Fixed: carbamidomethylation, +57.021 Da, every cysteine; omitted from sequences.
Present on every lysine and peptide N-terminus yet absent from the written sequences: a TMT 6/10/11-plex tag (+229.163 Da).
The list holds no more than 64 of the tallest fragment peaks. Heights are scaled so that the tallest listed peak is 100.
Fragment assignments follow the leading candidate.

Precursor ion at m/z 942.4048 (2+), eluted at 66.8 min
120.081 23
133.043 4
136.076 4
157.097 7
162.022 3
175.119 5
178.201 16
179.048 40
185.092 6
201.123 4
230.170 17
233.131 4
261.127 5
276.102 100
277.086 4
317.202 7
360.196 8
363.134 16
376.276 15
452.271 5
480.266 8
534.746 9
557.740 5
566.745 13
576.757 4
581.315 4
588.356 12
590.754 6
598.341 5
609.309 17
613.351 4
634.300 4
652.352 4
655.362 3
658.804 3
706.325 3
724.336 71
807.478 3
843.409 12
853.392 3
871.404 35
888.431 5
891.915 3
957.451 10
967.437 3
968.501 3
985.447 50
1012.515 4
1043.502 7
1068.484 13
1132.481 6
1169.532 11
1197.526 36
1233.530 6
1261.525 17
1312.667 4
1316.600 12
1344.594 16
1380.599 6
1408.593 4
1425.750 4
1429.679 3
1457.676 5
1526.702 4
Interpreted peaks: 179.048 y1+ +C | 276.102 y2+ +P | 363.134 y3+ +S | 317.202 b1+ +S | 480.266 b2+ +Y | 609.309 b3+ +E | 724.336 b4+ +D | 871.404 b5+ +F | 985.447 b6+ +N | 1132.481 b7+ +M[+15.9949] | 1261.525 b8+ +E | 1408.593 b9+ +F | 706.325 b4-H2O+ | 853.392 b5-H2O+ | 967.437 b6-H2O+ | 1068.484 b7-CH4SO+ | 1197.526 b8-CH4SO+ | 1344.594 b9-CH4SO+ | 1457.676 b10-CH4SO+ | 452.271 a2+ | 581.315 a3+ | 843.409 a5+ | 957.451 a6+ | 1233.530 a8+ | 1380.599 a9+ | 157.097 int SP-CO | 185.092 int SP | 201.123 int LS | 277.086 int M[+15.9949]E | 120.081 imm(F) | 133.043 imm(C(cam)) | 136.076 imm(Y) | 230.170 whole tag
Candidate peptides:
* SYEDFNM[+15.9949]EFLSPC 0.99
Monoisotopic mass: 1882.7956 Da
Share of listed intensity explained: 75%
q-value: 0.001
Protein: 3 beta-hydroxysteroid dehydrogenase type 7 (Hsd3b7, Q9EQC1)
Position in protein: 267-279
Specificity: one end was not made by the enzyme
Order not fixed by the main ion series: none

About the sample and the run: Species of origin: Mus musculus. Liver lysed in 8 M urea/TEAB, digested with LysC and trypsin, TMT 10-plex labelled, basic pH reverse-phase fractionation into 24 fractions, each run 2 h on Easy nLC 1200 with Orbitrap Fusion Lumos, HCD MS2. Proteins were proteolysed with trypsin. Note that the data were acquired on Orbitrap Fusion Lumos with HCD fragmentation.